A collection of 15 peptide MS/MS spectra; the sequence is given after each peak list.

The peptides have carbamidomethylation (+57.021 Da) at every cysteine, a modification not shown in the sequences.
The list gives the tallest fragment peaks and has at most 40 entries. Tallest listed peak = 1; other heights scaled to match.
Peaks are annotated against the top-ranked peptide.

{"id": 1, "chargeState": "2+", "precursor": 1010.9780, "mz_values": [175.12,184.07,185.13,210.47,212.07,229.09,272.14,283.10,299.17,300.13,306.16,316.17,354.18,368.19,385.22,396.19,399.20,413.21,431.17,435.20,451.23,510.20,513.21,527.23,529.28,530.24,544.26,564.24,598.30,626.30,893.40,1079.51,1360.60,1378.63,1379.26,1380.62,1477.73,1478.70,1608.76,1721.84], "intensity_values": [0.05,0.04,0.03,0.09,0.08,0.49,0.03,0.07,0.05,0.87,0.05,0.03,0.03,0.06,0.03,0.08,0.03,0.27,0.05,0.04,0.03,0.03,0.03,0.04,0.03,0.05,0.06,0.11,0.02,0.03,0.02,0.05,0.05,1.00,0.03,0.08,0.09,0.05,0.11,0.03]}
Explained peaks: 175.12: y1, 185.13: internal AI, 212.07: b2-NH3, 229.09: b2, 272.14: a3, 283.10: b3-NH3, 299.17: internal NAI, 300.13: b3, 306.16: y2, 316.17: internal AIM, 385.22: a4, 396.19: b4-NH3, 413.21: b4, 435.20: y3, 527.23: b5-NH3, 544.26: b5, 564.24: y4, 626.30: b6-NH3, 893.40: y7, 1079.51: y9, 1378.63: y12, 1608.76: y14, 1721.84: y15
Leading candidate: NNAIMVPMASVLTDEEMR 0.99
Formula: C83H141N23O29S3
Source protein: C-type cytochrome (H16_A3451, Q0K652)
Location: 94-111

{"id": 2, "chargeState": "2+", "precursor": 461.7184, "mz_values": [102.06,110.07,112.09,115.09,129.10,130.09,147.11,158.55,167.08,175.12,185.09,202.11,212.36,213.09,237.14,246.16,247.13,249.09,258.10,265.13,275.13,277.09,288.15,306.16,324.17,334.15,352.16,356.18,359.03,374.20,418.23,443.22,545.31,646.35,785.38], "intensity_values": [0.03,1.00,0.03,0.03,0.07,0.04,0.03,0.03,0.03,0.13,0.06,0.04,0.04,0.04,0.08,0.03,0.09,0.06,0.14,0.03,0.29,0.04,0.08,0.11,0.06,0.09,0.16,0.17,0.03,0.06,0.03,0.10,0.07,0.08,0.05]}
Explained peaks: 102.06: E immonium, 112.09: R-NH3 immonium, 175.12: y1, 213.09: b2-CH4SO, 246.16: y2, 249.09: a2, 277.09: b2, 545.31: y5, 646.35: y6
Leading candidate: M[Oxidation]ETGEIAR 0.90
Formula: C36H63N11O15S
Source protein: Polyribonucleotide nucleotidyltransferase (pnp, Q0KCT4)
Location: 20-27

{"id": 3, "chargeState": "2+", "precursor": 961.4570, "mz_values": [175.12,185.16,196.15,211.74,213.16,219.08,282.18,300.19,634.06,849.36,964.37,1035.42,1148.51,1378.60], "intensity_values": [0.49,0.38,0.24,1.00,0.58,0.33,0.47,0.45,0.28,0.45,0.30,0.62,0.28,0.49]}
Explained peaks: 175.12: y1, 185.16: a2, 213.16: b2, 219.08: internal SM, 282.18: b3-H2O, 300.19: b3, 849.36: y7, 964.37: y8, 1035.42: y9, 1148.51: y10, 1378.60: y12
Leading candidate: VLSMLETLADSEEEAER 0.99
Formula: C79H132N20O33S
Source protein: Chaperone protein HtpG (htpG, Q0K8D7)
Location: 361-377

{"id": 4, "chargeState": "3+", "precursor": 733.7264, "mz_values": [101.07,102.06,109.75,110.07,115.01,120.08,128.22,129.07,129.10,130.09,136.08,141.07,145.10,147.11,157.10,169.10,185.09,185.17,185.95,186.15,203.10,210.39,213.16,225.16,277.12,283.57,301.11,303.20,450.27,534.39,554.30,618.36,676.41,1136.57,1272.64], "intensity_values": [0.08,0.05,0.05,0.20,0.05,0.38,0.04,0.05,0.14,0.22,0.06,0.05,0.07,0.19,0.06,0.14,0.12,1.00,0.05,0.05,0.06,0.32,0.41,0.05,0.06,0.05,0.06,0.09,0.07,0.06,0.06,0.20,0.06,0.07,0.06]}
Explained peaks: 110.07: H immonium, 120.08: F immonium, 129.10: y1-H2O, 130.09: y1-NH3, 147.11: y1, 157.10: internal GV, 169.10: internal PA, 185.09: internal TT-H2O, 185.17: a2, 203.10: internal TT, 213.16: b2, 301.11: internal AND, 303.20: y3, 450.27: y4, 618.36: y6
Leading candidate: IVTTANDVIHAWM[Oxidation]IPAFGVK 0.90
Formula: C102H159N25O27S
Source protein: Cytochrome c oxidase subunit 2 (ctaC, Q0KES8)
Location: 195-214

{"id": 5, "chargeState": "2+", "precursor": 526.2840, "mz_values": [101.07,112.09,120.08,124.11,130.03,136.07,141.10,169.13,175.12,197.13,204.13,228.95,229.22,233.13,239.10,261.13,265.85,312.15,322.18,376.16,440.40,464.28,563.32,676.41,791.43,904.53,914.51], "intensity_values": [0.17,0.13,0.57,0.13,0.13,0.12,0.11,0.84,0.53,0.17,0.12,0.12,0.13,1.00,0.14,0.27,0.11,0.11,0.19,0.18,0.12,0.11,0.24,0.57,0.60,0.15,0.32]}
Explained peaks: 101.07: Q immonium, 112.09: R-NH3 immonium, 120.08: F immonium, 175.12: y1, 197.13: b2-CH4SO, 233.13: a2, 261.13: b2, 312.15: b3-CH4SO, 322.18: y2, 376.16: b3, 563.32: y4, 676.41: y5, 791.43: y6, 904.53: y7
Leading candidate: M[Oxidation]LDIQLFR 0.99
Formula: C47H78N12O13S
Source protein: Serine--tRNA ligase (serS, Q0KDK9)
Location: 1-8

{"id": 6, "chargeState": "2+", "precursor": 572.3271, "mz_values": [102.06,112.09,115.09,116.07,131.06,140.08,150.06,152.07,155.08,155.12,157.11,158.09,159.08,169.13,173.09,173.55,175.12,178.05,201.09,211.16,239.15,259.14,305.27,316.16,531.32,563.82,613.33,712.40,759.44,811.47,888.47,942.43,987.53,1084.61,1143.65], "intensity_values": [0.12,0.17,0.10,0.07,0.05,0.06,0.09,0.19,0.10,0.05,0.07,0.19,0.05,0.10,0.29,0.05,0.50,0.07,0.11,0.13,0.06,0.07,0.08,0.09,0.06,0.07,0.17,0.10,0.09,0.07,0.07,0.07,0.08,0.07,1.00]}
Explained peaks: 102.06: E immonium, 112.09: R-NH3 immonium, 157.11: y1-H2O, 158.09: y1-NH3, 175.12: y1, 239.15: b2-NH3, 259.14: y2-NH3, 316.16: y3-NH3, 531.32: y5, 563.82: prec-NH3++, 613.33: b5, 712.40: b6, 759.44: y7, 811.47: b7, 888.47: y8, 987.53: y9, 1143.65: prec
Leading candidate: RVEVEVVGTR 0.99
Formula: C48H86N16O16
Source protein: OmpA family protein (H16_A0788, Q0KDI6)
Location: 205-214

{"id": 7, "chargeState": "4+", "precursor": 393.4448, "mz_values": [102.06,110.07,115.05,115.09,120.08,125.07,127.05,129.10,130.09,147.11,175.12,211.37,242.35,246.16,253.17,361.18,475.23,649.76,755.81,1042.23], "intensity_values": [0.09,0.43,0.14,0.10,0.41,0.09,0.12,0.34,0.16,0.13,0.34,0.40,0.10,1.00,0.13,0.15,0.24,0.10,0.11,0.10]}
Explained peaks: 102.06: E immonium, 110.07: H immonium, 115.05: internal GG, 175.12: y1, 246.16: y2, 253.17: b2-NH3, 361.18: y3, 475.23: y5
Leading candidate: LRVEGHTDSTGGDAR 0.90
Formula: C62H103N23O25

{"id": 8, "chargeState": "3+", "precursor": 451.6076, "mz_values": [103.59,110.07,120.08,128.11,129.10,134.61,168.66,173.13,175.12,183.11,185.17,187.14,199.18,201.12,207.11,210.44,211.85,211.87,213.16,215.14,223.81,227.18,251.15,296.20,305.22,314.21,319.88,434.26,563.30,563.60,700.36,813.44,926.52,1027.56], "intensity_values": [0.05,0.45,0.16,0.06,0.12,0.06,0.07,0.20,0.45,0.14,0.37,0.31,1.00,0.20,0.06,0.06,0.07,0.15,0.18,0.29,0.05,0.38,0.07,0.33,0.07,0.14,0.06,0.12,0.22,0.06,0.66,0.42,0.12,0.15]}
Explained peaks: 110.07: H immonium, 173.13: internal VT-CO, 175.12: y1, 183.11: internal VT-H2O, 185.17: internal LV-CO, 187.14: internal TL-CO, 199.18: a2, 201.12: internal VT, 213.16: internal LV, 215.14: internal TL, 227.18: b2, 251.15: internal LH, 296.20: internal LVT-H2O, 314.21: internal LVT, 434.26: y3, 563.30: y4, 700.36: y5, 813.44: y6, 926.52: y7, 1027.56: y8
Leading candidate: ILVTLLHEMKR 0.99
Formula: C61H109N17O15S
Source protein: Acetyl-CoA acetyltransferase (phaA, P14611)
Location: 358-368

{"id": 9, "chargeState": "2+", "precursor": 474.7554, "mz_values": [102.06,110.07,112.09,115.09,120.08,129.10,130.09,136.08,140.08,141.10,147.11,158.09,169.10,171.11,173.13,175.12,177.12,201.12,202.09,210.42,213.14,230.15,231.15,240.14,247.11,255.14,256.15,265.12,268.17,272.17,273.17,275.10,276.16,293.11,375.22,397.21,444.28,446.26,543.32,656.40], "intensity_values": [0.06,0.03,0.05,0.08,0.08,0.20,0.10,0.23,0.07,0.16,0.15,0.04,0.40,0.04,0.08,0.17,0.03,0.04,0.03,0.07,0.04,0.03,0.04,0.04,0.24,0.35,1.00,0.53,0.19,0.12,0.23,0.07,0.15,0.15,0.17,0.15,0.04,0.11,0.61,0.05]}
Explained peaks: 102.06: a1, 129.10: y1-H2O, 130.09: y1-NH3, 136.08: Y immonium, 147.11: y1, 265.12: a2, 268.17: internal PAV, 275.10: b2-H2O, 276.16: y2, 293.11: b2, 375.22: y3, 397.21: internal PAVE, 446.26: y4, 543.32: y5, 656.40: y6
Leading candidate: EYIPAVEK 0.99
Formula: C44H69N9O14
Source protein: Elongation factor G (fusA, Q0K611)
Location: 545-552

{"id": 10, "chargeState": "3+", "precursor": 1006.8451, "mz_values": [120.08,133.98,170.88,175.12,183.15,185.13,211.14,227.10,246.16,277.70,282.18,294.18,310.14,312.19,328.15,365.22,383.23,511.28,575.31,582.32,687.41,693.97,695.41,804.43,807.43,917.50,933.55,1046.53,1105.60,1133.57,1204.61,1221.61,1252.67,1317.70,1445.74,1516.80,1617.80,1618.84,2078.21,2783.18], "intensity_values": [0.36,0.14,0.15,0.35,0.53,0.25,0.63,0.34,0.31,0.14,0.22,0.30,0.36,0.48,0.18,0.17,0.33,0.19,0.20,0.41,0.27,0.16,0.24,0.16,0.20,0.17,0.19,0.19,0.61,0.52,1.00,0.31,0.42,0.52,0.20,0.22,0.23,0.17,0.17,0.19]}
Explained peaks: 120.08: F immonium, 175.12: y1, 310.14: internal ETP-H2O, 328.15: internal ETP, 582.32: b6, 687.41: y6, 807.43: b9, 933.55: y8, 1105.60: y10, 1221.61: b13, 1252.67: y11
Leading candidate: KGPAEVPGAPSETPETFAFGDFVLNLATR 0.90
Formula: C137H208N34O43
Source protein: Response regulator, OmpR-family (ompR, Q0KBM3)
Location: 124-152

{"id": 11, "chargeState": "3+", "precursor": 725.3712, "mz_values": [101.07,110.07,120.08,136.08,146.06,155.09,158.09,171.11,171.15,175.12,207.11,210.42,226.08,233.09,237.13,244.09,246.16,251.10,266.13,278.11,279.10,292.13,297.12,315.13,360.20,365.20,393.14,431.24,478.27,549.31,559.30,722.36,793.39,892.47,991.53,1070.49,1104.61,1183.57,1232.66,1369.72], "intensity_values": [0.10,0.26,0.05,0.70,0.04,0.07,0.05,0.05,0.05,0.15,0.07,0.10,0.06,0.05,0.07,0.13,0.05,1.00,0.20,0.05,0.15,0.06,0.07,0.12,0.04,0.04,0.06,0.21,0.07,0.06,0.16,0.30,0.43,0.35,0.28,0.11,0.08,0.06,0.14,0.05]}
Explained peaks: 101.07: Q immonium, 110.07: H immonium, 136.08: Y immonium, 158.09: y1-NH3, 171.11: internal VA, 175.12: y1, 226.08: internal NE-H2O, 237.13: internal VH, 244.09: internal NE, 246.16: y2, 251.10: a2, 266.13: internal HQ, 278.11: internal YN, 279.10: b2, 292.13: internal YQ, 297.12: internal NEA-H2O, 315.13: internal NEA, 360.20: y3, 393.14: b3, 431.24: y4, 478.27: internal LVHQ, 559.30: y5, 722.36: y6, 793.39: y7, 892.47: y8, 991.53: y9, 1070.49: b9, 1104.61: y10, 1183.57: b10, 1232.66: y11, 1369.72: y12
Leading candidate: DYNEALVHQIVVAYQANAR 0.99
Formula: C96H148N28O30
Source protein: Large ribosomal subunit protein uL4 (rplD, Q0K620)
Location: 26-44

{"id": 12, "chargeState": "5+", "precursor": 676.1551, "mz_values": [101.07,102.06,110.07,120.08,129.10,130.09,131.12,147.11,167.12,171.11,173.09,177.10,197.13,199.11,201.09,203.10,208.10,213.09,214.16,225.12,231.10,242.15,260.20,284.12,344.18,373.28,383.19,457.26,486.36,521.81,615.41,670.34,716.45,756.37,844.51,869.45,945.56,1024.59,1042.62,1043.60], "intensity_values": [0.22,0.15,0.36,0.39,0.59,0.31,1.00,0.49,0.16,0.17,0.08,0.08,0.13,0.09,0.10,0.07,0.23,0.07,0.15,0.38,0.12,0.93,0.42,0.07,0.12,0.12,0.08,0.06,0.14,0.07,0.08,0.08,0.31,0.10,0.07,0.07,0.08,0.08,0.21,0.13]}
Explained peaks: 101.07: Q immonium, 102.06: E immonium, 110.07: H immonium, 120.08: F immonium, 129.10: y1-H2O, 130.09: y1-NH3, 147.11: y1, 171.11: internal LG, 173.09: internal AE-CO, 199.11: internal TP, 201.09: internal AE, 203.10: internal ET-CO, 213.09: internal ET-H2O, 214.16: a2, 225.12: b2-NH3, 231.10: internal ET, 242.15: b2, 260.20: y2, 284.12: internal PEG, 344.18: internal TEI, 373.28: y3, 383.19: internal PEGV, 457.26: internal TEII, 486.36: y4, 521.81: y9++, 615.41: y5, 670.34: internal PTQTEI, 716.45: y6, 844.51: y7, 945.56: y8, 1042.62: y9
Leading candidate: LQLGFSHDVIHEM[Oxidation]PEGVKAETPTQTEIIIK 0.90
Formula: C150H242N38O48S
Source protein: Large ribosomal subunit protein uL6 (rplF, Q0K634)
Location: 105-134

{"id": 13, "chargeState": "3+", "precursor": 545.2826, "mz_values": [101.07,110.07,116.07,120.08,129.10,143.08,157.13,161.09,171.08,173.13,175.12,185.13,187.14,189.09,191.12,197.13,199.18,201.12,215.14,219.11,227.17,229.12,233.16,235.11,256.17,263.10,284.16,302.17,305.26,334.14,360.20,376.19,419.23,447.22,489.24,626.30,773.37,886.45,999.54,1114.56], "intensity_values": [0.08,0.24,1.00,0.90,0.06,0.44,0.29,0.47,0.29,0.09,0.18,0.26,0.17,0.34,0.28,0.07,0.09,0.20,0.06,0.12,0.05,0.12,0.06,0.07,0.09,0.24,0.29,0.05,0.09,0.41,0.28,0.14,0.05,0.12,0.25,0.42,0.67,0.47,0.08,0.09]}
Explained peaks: 101.07: Q immonium, 110.07: H immonium, 120.08: F immonium, 157.13: internal LA-CO, 161.09: a2, 171.08: b2-H2O, 175.12: y1, 185.13: internal LA, 187.14: internal TL-CO, 189.09: b2, 191.12: internal AF-CO, 197.13: internal TL-H2O, 199.18: internal IL-CO, 201.12: internal DI-CO, 215.14: internal TL, 219.11: internal AF, 227.17: internal IL, 229.12: internal DI, 235.11: internal FD-CO, 263.10: internal FD, 284.16: b3-H2O, 302.17: b3, 334.14: internal AFD, 360.20: y3, 376.19: internal FDI, 447.22: internal LAFD, 489.24: y4, 626.30: y5, 773.37: y6, 886.45: y7, 999.54: y8, 1114.56: y9
Leading candidate: STLAFDILFHEGQR 0.99
Formula: C74H112N20O22
Source protein: UvrABC system protein A (uvrA2, Q0K0W6)
Location: 1059-1072

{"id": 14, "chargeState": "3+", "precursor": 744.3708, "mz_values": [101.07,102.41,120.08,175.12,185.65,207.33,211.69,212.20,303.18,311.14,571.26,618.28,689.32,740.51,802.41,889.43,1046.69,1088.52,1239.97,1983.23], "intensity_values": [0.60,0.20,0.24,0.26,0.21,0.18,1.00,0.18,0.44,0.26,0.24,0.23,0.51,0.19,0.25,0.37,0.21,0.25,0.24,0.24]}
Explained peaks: 101.07: Q immonium, 175.12: y1, 303.18: y3, 311.14: b3-H2O, 571.26: b5-H2O, 618.28: y6, 689.32: y7, 802.41: y8, 889.43: y9, 1088.52: y11
Leading candidate: EAQLM[Oxidation]ALDAALAQSLAEADAGR 0.90
Formula: C92H155N27O35S
Source protein: Type II toxin-antitoxin system ParD family antitoxin (PHG171, Q7WXG3)
Location: 41-62

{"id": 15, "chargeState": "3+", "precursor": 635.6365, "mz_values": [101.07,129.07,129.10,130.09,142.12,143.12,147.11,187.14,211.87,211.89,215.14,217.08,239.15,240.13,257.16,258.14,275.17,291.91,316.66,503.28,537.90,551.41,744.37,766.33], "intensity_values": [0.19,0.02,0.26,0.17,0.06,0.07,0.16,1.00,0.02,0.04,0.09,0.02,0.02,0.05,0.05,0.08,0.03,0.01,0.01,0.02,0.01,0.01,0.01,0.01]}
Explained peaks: 101.07: Q immonium, 129.10: y1-H2O, 130.09: y1-NH3, 147.11: y1, 187.14: a2, 215.14: b2, 217.08: internal SE, 257.16: y2-H2O, 258.14: y2-NH3, 275.17: y2, 503.28: y4, 766.33: b13++
Leading candidate: TISEDDERRGQDEVQK 0.90
Formula: C75H125N25O33
Source protein: Ribosome-recycling factor (frr, Q0KA19)
Location: 148-163

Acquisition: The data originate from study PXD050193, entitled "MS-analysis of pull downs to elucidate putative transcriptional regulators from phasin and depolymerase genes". This sample is of Cupriavidus necator H16 origin. Promoter pull-down assays with crude protein extracts of a Ralstonia eutropha (Cupriavidus necator) H16-derived PHA copolymer-producing strain were used to find putative transcriptional regulators of the phasin gene phaP1 and the depolymerase genes phaZ3 and phaZ5. Extracts came from the growth phase (24 h, basal PHA) and the PHA-accumulation phase (72 h) on canola oil. The sample was digested using trypsin. Measurements were performed with Q Exactive HF as the instrument. Multiply charged fragments may be listed at their singly charged m/z, since the data were charge-deconvoluted.